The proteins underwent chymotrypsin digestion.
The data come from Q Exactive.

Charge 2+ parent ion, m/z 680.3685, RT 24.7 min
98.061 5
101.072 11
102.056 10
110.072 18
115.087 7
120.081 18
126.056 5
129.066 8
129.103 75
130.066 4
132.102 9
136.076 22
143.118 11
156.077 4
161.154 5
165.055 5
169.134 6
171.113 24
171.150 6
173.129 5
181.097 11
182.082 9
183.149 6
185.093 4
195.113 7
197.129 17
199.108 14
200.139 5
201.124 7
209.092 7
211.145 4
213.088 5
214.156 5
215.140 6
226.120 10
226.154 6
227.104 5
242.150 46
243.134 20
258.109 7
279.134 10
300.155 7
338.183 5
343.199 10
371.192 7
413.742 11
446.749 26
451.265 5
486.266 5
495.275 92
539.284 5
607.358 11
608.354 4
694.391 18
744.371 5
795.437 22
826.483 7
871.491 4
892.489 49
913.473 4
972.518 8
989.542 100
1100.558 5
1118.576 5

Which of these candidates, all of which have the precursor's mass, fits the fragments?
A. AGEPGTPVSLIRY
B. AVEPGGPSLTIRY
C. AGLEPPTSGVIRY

C, sequence AGLEPPTSGVIRY. Series b and y, matched ions: 5 for A, 5 for B and 14 for C.

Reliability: very high
Marked peaks:
989.542	y9+
495.275	y9++
892.489	y8+
242.150	b3+
446.749	y8++
171.113	int(GL)
136.076	imm. Y
795.437	y7+
243.134	int(LE)
694.391	y6+
199.108	int(PT)
143.118	int(GL-CO)
101.072	a2+
181.097	int(PT-H2O)
607.358	y5+
102.056	imm. E
343.199	a4+
182.082	y1+
972.518	y9-NH3+
129.066	b2+
195.113	int(PP)
300.155	int(GLE)
209.092	int(EP-H2O)
371.192	b4+
215.140	int(LE-CO)
338.183	y2+
214.156	a3+
486.266	y9-H2O++
539.284	int(PPTSGV)
227.104	int(EP)
1118.576	y10+
451.265	y3+